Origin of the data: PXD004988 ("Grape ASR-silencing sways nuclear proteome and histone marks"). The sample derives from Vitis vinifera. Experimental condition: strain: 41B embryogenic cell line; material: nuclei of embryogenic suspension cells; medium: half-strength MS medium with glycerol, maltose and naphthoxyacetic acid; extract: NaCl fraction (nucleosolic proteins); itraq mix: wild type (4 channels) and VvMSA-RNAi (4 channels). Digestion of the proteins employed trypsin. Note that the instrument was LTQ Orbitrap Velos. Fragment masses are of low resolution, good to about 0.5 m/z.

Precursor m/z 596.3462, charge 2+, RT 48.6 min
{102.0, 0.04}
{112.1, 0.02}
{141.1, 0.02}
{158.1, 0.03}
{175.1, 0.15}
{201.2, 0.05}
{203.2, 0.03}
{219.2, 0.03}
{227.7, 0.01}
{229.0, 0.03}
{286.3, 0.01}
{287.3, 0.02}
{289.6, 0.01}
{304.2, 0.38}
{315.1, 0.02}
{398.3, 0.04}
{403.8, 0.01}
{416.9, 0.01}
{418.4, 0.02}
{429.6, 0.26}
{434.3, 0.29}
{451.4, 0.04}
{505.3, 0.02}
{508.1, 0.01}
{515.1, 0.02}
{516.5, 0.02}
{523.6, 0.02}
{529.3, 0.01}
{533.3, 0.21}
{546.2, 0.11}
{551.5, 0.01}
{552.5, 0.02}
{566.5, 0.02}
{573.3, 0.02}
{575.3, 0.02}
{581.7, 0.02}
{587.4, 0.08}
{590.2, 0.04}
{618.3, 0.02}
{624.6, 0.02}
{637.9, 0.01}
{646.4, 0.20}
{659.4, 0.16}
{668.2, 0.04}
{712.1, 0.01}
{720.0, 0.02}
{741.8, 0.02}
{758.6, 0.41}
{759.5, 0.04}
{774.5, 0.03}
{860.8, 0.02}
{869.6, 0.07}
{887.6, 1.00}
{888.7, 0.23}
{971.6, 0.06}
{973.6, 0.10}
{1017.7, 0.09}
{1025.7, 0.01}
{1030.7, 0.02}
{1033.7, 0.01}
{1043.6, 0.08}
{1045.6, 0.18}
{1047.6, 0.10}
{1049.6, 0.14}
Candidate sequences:
* [iTRAQ8plex]-EVLLEER: 95%
PTMs: an iTRAQ 8-plex tag on the N-terminus
Monoisotopic mass: 1190.6814 Da
Error: -2.9 ppm
Backbone bonds with an ion: 6 of 6
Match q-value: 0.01
Measured neutral mass: 1190.678 Da
Stretches of unproven order: none
Fragment assignments:
y1	175.1
y2	304.2
y4	546.2
y5	659.4
y6	758.6
b1	434.3
b2	533.3
b3	646.4
b4	759.5
b6	1017.7
y1-17	158.1
y2-17	287.3
prec-18^2	587.4